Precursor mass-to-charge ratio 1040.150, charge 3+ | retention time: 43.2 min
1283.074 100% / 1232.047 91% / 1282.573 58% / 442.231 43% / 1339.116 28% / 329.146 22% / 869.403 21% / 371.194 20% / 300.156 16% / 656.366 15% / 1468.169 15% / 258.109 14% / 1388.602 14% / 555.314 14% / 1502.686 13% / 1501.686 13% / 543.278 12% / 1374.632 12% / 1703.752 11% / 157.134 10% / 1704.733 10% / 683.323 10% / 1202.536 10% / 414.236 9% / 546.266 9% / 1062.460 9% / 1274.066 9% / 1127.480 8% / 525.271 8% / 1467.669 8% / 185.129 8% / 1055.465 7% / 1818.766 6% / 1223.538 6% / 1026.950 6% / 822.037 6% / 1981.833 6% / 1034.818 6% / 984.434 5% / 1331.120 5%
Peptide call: AIDAAITPLEAAYDSDLGEFADWHNQER
Probability correct: 99%
Other contenders: nothing close
Modifications: none
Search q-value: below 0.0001
Protein's organism: Ferrimicrobium acidiphilum
Neutral mass: 3117.428 Da
Order taken from the database: A1-I2, P8-E10, S15-D16, G18-E19, N25-R28
Assignments: {"157.134": "a2", "185.129": "b2", "258.109": "int. QE", "300.156": "b3", "371.194": "b4", "414.236": "a5", "442.231": "b5", "546.266": "y4", "555.314": "b6", "656.366": "b7", "683.323": "y5", "869.403": "y6", "984.434": "y7", "1026.950": "y17++", "1055.465": "y8", "1062.460": "y18++", "1202.536": "y9", "1223.538": "y21-NH3++", "1232.047": "y21++", "1274.066": "y22-NH3++", "1282.573": "y22++", "1283.074": "y22++ isotope", "1339.116": "y23++", "1374.632": "y24++", "1388.602": "y11", "1467.669": "y26++", "1468.169": "y26++ isotope", "1501.686": "y12", "1502.686": "y12 isotope", "1703.752": "y14", "1818.766": "y15", "1981.833": "y16"}

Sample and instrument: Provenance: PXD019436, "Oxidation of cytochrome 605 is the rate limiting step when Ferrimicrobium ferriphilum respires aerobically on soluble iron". Sample organism: Ferrimicrobium acidiphilum DSM 19497. The sample: strain: DSM 19497; material: cells. The protease used was trypsin. Fragmentation: HCD; instrument: Orbitrap Fusion.